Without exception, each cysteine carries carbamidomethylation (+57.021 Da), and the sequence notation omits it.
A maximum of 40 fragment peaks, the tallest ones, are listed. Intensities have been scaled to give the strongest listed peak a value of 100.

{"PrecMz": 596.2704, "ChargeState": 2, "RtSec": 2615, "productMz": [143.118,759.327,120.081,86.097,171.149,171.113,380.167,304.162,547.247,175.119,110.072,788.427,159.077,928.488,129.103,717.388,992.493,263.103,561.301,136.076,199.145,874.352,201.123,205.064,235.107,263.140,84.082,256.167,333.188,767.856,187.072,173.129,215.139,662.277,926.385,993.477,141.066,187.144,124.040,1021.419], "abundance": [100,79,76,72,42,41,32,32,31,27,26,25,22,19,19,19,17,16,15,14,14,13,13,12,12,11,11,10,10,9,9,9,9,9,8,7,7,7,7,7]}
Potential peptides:
1. GIFDPDGADER (99%)
Molecular formula: C50H74N14O20 | Theoretical neutral mass: 1190.5204 Da | Explained intensity: 63% | Protein's organism: Paracoccus denitrificans | Neutral mass: 1190.526 Da
Peak identities: [(86.097, "L/I immonium"), (120.081, "F immonium"), (143.118, "a2+"), (159.077, "int. AD-CO"), (171.113, "b2+"), (175.119, "y1+"), (187.072, "int. AD"), (235.107, "int. FD-CO"), (263.103, "int. FD"), (304.162, "y2+"), (380.167, "y7++"), (547.247, "y5+"), (662.277, "y6+"), (759.327, "y7+"), (874.352, "y8+"), (1021.419, "y9+")]

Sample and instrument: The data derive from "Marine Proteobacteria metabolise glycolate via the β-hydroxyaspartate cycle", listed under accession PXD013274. Sampled organism(s): Paracoccus denitrificans PD1222. Experimental condition: strain: PD1222; material: cells; time: mid-exponential phase; extract: SDS lysate, tryptic peptides (SP3). Protease: trypsin. Tandem mass spectra were obtained on Q Exactive.